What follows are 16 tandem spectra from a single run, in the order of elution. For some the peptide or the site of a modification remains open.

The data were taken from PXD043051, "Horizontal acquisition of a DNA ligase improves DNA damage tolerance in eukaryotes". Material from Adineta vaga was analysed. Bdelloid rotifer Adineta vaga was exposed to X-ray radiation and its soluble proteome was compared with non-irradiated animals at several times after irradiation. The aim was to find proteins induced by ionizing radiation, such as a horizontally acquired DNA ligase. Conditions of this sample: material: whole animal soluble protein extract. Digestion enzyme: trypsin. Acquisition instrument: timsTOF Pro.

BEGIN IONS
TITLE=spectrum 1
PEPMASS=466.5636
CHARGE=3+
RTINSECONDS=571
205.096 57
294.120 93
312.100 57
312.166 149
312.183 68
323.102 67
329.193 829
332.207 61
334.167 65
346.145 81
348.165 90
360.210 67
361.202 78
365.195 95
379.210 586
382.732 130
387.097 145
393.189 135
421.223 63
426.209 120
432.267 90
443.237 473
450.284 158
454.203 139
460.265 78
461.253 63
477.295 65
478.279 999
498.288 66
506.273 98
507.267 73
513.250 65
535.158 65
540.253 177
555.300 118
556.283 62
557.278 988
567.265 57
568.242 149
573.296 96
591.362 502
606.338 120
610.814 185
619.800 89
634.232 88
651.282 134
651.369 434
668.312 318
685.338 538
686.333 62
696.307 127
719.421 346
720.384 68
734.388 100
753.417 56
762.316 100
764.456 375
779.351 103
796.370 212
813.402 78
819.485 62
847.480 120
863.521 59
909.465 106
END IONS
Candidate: C(+57.02)QDMVIK(+57.02)HPGR
Posterior probability: 0.60
Next best: C(+57.02)QDMVIKH(+57.02)PGR 0.15; other 0.25
The peaks do not settle the modification site.
Observed mass: 1396.669 Da
Peaks accounted for, taking the likeliest candidate: y3-17 at 312.166, y3 at 329.193, internal-DMV at 346.145, y6^2+ at 382.732, b3-17 at 387.097, y7^2+ at 432.267, b4 at 535.158, y9^2+ at 555.300, y10-17^2+ at 610.814, b5 at 634.232, y5 at 651.369, y6 at 764.456, y7 at 863.521

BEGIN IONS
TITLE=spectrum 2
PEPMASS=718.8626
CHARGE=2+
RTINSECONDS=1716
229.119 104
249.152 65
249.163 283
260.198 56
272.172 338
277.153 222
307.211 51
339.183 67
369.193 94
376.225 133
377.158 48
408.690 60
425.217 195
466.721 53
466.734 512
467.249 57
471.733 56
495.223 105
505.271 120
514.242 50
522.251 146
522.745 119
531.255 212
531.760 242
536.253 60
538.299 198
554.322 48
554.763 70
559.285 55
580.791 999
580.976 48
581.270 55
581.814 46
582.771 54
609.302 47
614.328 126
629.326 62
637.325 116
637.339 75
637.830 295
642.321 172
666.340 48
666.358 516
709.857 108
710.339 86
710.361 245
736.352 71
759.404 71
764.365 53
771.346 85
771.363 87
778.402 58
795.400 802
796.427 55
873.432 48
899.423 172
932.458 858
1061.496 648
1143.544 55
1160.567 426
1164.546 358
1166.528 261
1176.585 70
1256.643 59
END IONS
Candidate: not identified
Observed mass: 1435.711 Da

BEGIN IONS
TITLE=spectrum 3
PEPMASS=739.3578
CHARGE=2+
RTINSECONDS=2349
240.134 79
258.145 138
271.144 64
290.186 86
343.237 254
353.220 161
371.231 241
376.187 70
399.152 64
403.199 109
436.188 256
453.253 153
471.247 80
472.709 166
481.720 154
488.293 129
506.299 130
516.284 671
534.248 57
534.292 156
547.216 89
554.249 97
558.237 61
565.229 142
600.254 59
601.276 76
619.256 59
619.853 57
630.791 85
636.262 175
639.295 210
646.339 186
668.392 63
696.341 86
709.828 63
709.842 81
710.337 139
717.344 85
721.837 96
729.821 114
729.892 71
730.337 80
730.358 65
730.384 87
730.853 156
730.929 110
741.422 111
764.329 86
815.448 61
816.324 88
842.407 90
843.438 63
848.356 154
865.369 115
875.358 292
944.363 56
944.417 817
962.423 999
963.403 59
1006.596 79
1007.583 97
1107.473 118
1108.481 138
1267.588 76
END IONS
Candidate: SLGLYPT(-18.01)QAEC(+57.02)EK
Posterior probability: 0.70
Next best: other 0.30
Observed mass: 1476.701 Da
Peaks accounted for: b3-18 at 240.134, b3 at 258.145, a4 at 343.237, b4-18 at 353.220, b4 at 371.231, y3 at 436.188, y8^2+ at 472.709, a5 at 506.299, b5-18 at 516.284, b5 at 534.292, y4-18 at 547.216, y9^2+ at 554.249, y4 at 565.229, y11-17^2+ at 630.791, y5 at 636.262, y11^2+ at 639.295, precursor-18^2+ at 730.358, precursor-17^2+ at 730.853, y6 at 764.329, y8 at 944.417, y9 at 1107.473, y9 isotope at 1108.481

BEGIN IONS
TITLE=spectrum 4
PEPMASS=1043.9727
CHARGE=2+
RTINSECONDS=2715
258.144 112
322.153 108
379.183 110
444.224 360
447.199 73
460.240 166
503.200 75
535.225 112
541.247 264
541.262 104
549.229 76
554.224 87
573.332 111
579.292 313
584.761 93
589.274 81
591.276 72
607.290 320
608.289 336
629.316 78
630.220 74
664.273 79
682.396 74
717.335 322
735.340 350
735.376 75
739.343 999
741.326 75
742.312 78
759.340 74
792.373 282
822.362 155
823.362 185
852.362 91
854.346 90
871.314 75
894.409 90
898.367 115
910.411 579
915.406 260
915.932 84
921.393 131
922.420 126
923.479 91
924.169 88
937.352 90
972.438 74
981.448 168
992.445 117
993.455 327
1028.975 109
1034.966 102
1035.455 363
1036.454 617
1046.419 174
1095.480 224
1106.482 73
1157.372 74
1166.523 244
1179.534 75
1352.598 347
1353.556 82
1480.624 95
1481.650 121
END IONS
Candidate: GSIWYQGEANAGNPTYAC(+57.02)K
Posterior probability: 0.99
Mass error: +4.5 ppm
Observed mass: 2085.931 Da
Peaks accounted for: b3 at 258.144, b4 at 444.224, internal-WYQG at 535.225, y4 at 541.247, a5 at 579.292, b5-18 at 589.274, b5 at 607.290, b6-18 at 717.335, b6 at 735.340, y6 at 739.343, b7 at 792.373, y15^2+ at 822.362, y8 at 910.411, y16^2+ at 915.406, b8 at 921.393, y9 at 981.448, b9 at 992.445, precursor-18^2+ at 1034.966, precursor-17^2+ at 1035.455, y10 at 1095.480, b10 at 1106.482, y11 at 1166.523, y13 at 1352.598, y14 at 1480.624

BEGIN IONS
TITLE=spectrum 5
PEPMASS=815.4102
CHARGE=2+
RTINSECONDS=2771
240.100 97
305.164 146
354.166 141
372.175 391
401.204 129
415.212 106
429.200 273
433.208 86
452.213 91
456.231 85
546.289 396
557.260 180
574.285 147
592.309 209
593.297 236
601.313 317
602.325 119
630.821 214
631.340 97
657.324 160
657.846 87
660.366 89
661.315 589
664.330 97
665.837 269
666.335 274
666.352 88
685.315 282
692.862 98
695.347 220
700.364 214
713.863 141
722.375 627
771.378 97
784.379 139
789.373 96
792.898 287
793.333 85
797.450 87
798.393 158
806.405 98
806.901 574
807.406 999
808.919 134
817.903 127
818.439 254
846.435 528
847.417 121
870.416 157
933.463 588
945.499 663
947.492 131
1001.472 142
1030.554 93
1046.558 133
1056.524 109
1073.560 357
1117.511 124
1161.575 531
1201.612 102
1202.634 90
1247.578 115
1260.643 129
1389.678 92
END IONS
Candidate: ADLEQQVK(+57.02)DLEER
Posterior probability: 0.75
Next best: other 0.25
Observed mass: 1628.806 Da
Peaks accounted for: internal-LEE-18 at 354.166, internal-LEE at 372.175, a4 at 401.204, y6-17^2+ at 415.212, b4 at 429.200, y3 at 433.208, y4 at 546.289, b5 at 557.260, y9-18^2+ at 592.309, y9^2+ at 601.313, y10-17^2+ at 657.324, y5 at 661.315, y10^2+ at 665.837, y10^2+ isotope at 666.335, b6 at 685.315, y11-17^2+ at 713.863, y11^2+ at 722.375, y12-17^2+ at 771.378, b7 at 784.379, precursor-18^2+ at 806.405, precursor-17^2+ at 806.901, precursor-17^2+ isotope at 807.406, y6 at 846.435, y7 at 945.499, y8-17 at 1056.524, y8 at 1073.560, y9 at 1201.612

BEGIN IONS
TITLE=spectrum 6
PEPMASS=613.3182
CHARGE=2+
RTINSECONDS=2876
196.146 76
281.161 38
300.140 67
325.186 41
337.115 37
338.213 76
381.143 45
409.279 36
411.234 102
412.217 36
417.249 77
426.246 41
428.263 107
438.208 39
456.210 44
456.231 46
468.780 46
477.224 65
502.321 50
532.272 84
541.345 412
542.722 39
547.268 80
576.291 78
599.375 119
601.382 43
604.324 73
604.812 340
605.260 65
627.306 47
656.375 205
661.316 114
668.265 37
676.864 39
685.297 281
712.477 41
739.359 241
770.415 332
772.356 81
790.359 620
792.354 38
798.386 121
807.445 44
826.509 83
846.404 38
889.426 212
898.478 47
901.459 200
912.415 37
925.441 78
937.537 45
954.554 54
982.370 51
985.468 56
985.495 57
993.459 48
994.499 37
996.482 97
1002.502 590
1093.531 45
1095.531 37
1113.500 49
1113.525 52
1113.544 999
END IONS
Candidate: unknown
Observed mass: 1224.622 Da

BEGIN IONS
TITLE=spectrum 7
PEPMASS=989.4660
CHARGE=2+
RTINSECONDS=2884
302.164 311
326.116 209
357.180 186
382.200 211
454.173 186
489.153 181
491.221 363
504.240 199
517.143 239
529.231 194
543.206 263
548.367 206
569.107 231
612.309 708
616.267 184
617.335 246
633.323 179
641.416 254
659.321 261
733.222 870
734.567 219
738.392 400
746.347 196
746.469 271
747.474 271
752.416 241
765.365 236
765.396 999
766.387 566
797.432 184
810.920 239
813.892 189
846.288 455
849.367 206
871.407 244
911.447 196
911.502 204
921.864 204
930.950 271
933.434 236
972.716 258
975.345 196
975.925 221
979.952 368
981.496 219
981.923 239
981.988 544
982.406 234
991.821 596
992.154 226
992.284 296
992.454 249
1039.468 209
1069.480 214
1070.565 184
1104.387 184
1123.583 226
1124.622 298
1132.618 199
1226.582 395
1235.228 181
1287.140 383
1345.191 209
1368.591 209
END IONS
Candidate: no confident match
Observed mass: 1976.917 Da

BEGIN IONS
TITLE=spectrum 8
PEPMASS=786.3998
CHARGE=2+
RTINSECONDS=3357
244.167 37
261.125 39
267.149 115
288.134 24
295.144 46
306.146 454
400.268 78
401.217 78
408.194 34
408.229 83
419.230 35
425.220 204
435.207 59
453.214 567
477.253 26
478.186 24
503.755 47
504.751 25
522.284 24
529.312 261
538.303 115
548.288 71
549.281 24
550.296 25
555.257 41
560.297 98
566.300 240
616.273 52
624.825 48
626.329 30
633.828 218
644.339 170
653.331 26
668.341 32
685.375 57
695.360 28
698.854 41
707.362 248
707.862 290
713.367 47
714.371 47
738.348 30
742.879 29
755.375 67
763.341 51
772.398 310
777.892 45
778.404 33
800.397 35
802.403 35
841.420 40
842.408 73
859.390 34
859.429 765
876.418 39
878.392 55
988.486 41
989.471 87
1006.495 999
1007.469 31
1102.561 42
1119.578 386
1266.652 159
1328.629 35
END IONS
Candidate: SAFFIFSQDERPK
Posterior probability: 0.99
Mass error: +4.5 ppm
Observed mass: 1570.785 Da
Peaks accounted for: y2 at 244.167, internal-FF-28 at 267.149, b3-18 at 288.134, internal-FF at 295.144, b3 at 306.146, y3 at 400.268, internal-FFI at 408.229, a4 at 425.220, b4-18 at 435.207, b4 at 453.214, y8^2+ at 503.755, y4 at 529.312, a5 at 538.303, b5-18 at 548.288, y9^2+ at 560.297, b5 at 566.300, y10-18^2+ at 624.825, y5-18 at 626.329, y10^2+ at 633.828, y5 at 644.339, a6 at 685.375, b6-18 at 695.360, y11-17^2+ at 698.854, y11^2+ at 707.362, y11^2+ isotope at 707.862, b6 at 713.367, y12^2+ at 742.879, y6-17 at 755.375, y6 at 772.398, precursor-17^2+ at 777.892, b7 at 800.397, y7-18 at 841.420, y7-17 at 842.408, y7 at 859.429, y8-18 at 988.486, y8-17 at 989.471, y8 at 1006.495, y9-17 at 1102.561, y9 at 1119.578, y10 at 1266.652, b11 at 1328.629

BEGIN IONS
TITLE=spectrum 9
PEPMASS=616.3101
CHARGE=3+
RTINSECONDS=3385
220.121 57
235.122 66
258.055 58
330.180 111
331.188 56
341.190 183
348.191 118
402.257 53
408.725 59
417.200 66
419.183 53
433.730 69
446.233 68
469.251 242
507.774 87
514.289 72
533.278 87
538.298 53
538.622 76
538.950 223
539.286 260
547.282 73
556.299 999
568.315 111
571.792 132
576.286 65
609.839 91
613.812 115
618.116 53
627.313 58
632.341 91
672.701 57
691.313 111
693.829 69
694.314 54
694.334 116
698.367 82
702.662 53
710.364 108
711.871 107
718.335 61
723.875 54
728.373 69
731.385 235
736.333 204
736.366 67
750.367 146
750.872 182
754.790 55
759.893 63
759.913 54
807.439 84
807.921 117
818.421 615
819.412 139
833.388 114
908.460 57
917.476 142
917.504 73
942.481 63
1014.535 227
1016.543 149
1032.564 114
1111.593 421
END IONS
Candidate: LSFVC(+71.04)DPPVSYVQHGK
Posterior probability: 0.75
Next best: other 0.25
Observed mass: 1845.908 Da
Peaks accounted for: b3-18 at 330.180, y3 at 341.190, b3 at 348.191, y4 at 469.251, y9^2+ at 507.774, y10^2+ at 556.299, y5 at 568.315, y11^2+ at 613.812, y6 at 731.385, b6 at 736.333, y13^2+ at 750.367, y13^2+ isotope at 750.872, y7 at 818.421, b7 at 833.388, y8 at 917.476, y9 at 1014.535, y10 at 1111.593

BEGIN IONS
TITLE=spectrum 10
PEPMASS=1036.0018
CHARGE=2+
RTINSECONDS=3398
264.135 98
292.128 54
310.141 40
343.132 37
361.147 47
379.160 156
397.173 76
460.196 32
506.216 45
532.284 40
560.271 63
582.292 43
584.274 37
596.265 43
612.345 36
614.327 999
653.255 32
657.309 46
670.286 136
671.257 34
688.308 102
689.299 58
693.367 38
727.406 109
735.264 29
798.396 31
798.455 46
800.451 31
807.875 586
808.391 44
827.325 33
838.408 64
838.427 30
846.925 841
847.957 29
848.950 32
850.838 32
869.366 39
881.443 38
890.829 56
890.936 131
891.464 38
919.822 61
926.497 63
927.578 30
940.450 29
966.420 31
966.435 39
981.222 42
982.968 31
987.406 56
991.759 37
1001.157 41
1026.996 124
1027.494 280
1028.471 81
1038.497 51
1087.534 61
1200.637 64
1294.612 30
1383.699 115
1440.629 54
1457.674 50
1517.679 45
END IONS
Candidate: unknown
Observed mass: 2069.989 Da

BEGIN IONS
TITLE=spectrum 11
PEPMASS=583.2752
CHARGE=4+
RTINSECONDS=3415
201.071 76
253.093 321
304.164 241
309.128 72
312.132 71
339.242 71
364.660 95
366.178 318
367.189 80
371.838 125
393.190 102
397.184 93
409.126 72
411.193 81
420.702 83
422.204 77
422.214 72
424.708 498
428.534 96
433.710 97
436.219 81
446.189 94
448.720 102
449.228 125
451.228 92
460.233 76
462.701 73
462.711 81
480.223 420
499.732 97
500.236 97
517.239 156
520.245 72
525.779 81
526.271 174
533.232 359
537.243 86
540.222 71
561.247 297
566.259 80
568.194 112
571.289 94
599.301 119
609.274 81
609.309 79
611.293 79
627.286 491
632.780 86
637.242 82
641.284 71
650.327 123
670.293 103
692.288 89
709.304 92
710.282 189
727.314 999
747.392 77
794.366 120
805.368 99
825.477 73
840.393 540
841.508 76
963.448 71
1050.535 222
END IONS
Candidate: DHINFPS(-18.01)MAGNNPLIGHNDER
Posterior probability: 0.85
Next best: other 0.15
Mass error: +2.5 ppm
Observed mass: 2329.072 Da
Peaks accounted for: internal-S(-18.01)M at 201.071, b2 at 253.093, y2 at 304.164, b3 at 366.178, b7^2+ at 397.184, y7^2+ at 420.702, internal-IGHN at 422.214, b8^2+ at 462.701, b4 at 480.223, y9^2+ at 525.779, y4 at 533.232, internal-PS(-18.01)MAGN at 540.222, b5-18 at 609.274, b5 at 627.286, y5 at 670.293, y6-18 at 709.304, y6-17 at 710.282, y6 at 727.314, y7 at 840.393, y9 at 1050.535

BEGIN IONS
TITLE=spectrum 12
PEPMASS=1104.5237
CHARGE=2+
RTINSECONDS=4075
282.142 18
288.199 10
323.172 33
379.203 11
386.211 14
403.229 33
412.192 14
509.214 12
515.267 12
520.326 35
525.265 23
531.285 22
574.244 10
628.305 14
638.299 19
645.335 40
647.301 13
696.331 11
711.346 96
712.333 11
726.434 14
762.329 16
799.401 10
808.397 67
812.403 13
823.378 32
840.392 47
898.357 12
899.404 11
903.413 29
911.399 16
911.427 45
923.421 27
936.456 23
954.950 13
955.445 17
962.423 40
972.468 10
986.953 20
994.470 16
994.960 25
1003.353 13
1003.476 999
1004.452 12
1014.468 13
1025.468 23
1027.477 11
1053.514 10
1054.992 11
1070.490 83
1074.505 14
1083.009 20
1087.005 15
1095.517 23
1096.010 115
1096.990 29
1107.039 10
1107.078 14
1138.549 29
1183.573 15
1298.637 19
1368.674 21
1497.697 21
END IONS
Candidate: TTPPQWEANIFDYNQQQK
Posterior probability: 0.99
Mass error: +2.0 ppm
Observed mass: 2207.033 Da
Peaks accounted for: b3-18 at 282.142, internal-PPQ at 323.172, b4-18 at 379.203, y3 at 403.229, b5 at 525.265, y4 at 531.285, y5-17 at 628.305, y5 at 645.335, b6 at 711.346, y6 at 808.397, b7 at 840.392, b8 at 911.427, y7 at 923.421, y15^2+ at 954.950, y15^2+ isotope at 955.445, y16-18^2+ at 994.470, y16-17^2+ at 994.960, y16^2+ at 1003.476, b9 at 1025.468, y8 at 1070.490, precursor-18^2+ at 1095.517, precursor-17^2+ at 1096.010, b10 at 1138.549, y9 at 1183.573, y11 at 1368.674, y12 at 1497.697

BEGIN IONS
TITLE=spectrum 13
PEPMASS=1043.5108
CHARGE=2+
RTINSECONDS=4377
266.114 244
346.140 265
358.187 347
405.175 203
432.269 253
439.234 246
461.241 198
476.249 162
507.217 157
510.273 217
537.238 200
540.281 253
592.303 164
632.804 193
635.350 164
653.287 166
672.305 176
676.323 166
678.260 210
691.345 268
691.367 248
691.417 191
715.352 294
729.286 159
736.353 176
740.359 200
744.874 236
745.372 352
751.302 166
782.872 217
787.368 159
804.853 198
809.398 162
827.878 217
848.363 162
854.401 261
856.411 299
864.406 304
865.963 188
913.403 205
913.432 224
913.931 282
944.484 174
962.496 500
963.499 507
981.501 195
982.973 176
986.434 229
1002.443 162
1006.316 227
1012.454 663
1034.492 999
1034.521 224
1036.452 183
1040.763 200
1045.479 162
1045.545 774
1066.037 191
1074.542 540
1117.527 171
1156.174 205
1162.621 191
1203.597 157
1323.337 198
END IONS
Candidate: DQIFDAFSTVGTIK(+57.02)TDDR
Posterior probability: 0.20
Next best: WLHETAFRNADDLMNPR 0.20; other 0.60
More than one sequence is compatible with the scan.
Observed mass: 2085.007 Da
Peaks accounted for, taking the likeliest candidate: y3 at 405.175, b6-18 at 672.305, y5 at 691.345, y14-18^2+ at 782.872, y15-18^2+ at 856.411, y8-18 at 944.484, y8 at 962.496, y8 isotope at 963.499, precursor-18^2+ at 1034.492, y10 at 1162.621

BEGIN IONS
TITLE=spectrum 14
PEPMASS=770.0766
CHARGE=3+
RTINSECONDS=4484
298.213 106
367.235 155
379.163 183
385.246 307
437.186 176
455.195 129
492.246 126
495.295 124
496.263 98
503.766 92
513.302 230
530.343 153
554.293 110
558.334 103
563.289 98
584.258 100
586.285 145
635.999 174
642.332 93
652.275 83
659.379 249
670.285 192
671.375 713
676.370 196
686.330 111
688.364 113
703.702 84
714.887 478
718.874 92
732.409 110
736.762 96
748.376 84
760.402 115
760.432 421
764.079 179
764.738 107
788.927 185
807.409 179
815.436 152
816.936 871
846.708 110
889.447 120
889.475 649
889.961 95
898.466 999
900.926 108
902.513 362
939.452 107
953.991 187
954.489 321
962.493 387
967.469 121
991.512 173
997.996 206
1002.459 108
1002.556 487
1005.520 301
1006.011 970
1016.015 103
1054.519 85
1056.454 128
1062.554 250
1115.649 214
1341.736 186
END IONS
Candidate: SLLSQFGFSPELLENE(+14.02)SIKR
Posterior probability: 0.15
Next best: SLLSQFGFSPELIENE(+14.02)SIKR 0.15; SLLSQFGFSPELLENESIK(+14.02)R 0.05; other 0.65
Observed mass: 2307.208 Da
Peaks accounted for, taking the likeliest candidate: y9^2+ at 558.334, y11^2+ at 671.375, b6 at 676.370, y12^2+ at 714.887, y6 at 760.432, precursor-18^3+ at 764.079, y14^2+ at 816.936, y7 at 889.475, y16^2+ at 954.489, b9 at 967.469, y17^2+ at 997.996, y8 at 1002.556, y9 at 1115.649, y11 at 1341.736

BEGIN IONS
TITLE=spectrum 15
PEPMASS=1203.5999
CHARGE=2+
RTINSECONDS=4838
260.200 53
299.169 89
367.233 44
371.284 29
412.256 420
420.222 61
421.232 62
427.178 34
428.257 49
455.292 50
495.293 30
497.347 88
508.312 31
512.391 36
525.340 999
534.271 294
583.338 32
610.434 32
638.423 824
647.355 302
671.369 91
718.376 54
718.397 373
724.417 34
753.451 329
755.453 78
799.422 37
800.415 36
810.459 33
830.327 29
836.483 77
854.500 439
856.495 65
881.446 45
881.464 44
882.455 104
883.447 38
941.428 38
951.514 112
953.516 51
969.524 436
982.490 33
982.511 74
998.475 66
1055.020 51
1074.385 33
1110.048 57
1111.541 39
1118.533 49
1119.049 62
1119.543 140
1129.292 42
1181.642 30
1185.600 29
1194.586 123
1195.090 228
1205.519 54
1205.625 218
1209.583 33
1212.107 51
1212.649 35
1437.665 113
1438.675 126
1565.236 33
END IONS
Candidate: no confident match
Observed mass: 2405.185 Da

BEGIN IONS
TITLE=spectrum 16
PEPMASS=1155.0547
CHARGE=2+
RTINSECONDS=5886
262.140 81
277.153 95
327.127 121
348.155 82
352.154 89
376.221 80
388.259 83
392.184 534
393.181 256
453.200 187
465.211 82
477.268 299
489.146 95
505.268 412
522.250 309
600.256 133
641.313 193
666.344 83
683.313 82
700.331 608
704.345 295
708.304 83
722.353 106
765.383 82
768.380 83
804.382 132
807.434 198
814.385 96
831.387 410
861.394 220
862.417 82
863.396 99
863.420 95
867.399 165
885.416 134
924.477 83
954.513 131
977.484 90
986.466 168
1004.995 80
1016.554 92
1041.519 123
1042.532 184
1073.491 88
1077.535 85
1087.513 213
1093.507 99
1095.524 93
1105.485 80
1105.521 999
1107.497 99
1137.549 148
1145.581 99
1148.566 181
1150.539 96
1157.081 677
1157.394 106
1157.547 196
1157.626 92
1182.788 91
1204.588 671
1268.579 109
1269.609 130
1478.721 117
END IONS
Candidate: YLDIPNDPLYPFGYGLSYTT
Posterior probability: 0.90
Mass error: +0.4 ppm
Observed mass: 2308.095 Da
Peaks accounted for: b2 at 277.153, internal-PND at 327.127, b3 at 392.184, y4-18 at 453.200, internal-YPFG at 465.211, a4 at 477.268, b4 at 505.268, y6 at 641.313, internal-PNDPLY at 700.331, y7 at 804.382, b7 at 831.387, y8 at 861.394, b9 at 1041.519, y10-18 at 1087.513, y10 at 1105.521, b10 at 1204.588, y11 at 1268.579, y13 at 1478.721